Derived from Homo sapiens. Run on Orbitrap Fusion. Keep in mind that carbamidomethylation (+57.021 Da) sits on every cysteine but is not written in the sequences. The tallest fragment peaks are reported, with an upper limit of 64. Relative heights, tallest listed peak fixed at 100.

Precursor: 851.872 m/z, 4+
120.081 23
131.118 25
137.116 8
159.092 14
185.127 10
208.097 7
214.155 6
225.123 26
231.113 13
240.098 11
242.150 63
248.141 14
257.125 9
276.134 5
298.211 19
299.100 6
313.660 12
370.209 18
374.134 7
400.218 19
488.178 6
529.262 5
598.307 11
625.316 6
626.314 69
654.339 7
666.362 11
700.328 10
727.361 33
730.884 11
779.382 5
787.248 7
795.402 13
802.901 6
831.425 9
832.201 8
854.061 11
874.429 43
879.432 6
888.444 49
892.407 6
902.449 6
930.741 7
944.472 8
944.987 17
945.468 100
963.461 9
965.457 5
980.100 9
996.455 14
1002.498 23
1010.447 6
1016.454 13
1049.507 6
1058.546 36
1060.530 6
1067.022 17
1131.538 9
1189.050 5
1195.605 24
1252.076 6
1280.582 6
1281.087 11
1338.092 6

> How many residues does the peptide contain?
28 residues long.

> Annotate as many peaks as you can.
185.127 is y1+ | 400.218 is y3+ | 529.262 is y4+ | 626.314 is y5+ | 313.660 is y5++ | 727.361 is y6+ | 874.429 is y7+ | 945.468 is y8+ | 1058.546 is y9+ | 1195.605 is y10+ | 598.307 is y10++ | 666.362 is y11++ | 730.884 is y12++ | 795.402 is y13++ | 888.444 is y14++ | 944.987 is y15++ | 1002.498 is y16++ | 1067.022 is y17++ | 1131.538 is y18++ | 1189.050 is y19++ | 242.150 is b2+ | 370.209 is b3+ | 879.432 is y14-H2O++ | 1252.076 is y21-H3PO4++ | 1280.582 is y22-H3PO4++ | 1338.092 is y23-H3PO4++ | 225.123 is b2-NH3+ | 214.155 is a2+ | 248.141 is internal QF-CO | 257.125 is internal QQ | 276.134 is internal QF | 120.081 is imm. F | 159.092 is imm. W | 1281.087 is y22-H3PO4++ M+1

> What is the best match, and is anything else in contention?
IQQFDDGGS(ph)DEEDIWEEK(+8)HIAFTPESQR(+10) (secure, 99%)

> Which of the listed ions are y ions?
y1, y3, y4, y5, y6, y7, y8, y9, y10, y11, y12, y13, y14, y15, y16, y17, y18 and y19.